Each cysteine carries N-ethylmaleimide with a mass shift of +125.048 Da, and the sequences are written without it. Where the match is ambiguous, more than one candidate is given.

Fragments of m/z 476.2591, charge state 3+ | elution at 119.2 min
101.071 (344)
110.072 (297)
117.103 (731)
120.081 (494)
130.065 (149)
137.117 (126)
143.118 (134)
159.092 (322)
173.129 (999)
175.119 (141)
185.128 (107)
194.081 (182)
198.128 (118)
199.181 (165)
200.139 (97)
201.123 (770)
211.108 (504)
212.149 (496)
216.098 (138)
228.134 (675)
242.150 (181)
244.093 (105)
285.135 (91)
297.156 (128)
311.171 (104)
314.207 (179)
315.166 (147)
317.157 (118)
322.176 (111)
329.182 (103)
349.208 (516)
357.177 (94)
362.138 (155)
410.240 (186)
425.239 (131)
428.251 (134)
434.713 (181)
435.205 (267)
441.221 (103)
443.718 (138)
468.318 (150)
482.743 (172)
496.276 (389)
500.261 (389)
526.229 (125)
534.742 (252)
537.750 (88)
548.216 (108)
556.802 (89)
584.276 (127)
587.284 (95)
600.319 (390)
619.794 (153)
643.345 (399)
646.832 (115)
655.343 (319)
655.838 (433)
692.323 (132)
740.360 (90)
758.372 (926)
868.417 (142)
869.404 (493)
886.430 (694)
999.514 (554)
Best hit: VQSLLQDFFHGK[+8.0142] (confidence 0.99)
Modifications: a heavy SILAC label on K12
Chemical formula: C60[13C]6H99N15[15N]2O18
Theoretical neutral mass: 1425.7496 Da
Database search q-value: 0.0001
Measured neutral mass: 1425.755 Da
Order not shown by the fragments: V1-Q2, G11-K12
Fragment ions: y2 at 212.149; y3 at 349.208; y4 at 496.276; y5 at 643.345; y5(2+) at 322.176; y6 at 758.372; y7 at 886.430; y7(2+) at 443.718; y8 at 999.514; y8(2+) at 500.261; y9(2+) at 556.802; y10(2+) at 600.319; b2 at 228.134; b3 at 315.166; b4 at 428.251; y1-18 at 137.117; y6-18 at 740.360; y7-18 at 868.417; y7-17 at 869.404; y7-18(2+) at 434.713; y7-17(2+) at 435.205; y11-18(2+) at 655.343; y11-17(2+) at 655.838; b2-17 at 211.108; b3-18 at 297.156; b4-18 at 410.240; a2 at 200.139; int SL-28 at 173.129; int SL at 201.123; int QS at 216.098; int LQ at 242.150; int QD at 244.093; int FH at 285.135; int QSL-18 at 311.171; int SLL at 314.207; int QSL at 329.182; int LQD at 357.177; imm(Q) at 101.071; imm(H) at 110.072; imm(F) at 120.081

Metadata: The sample was taken from Drosophila melanogaster. Peptides were generated by digestion with trypsin. These are HCD spectra acquired on Q Exactive Plus.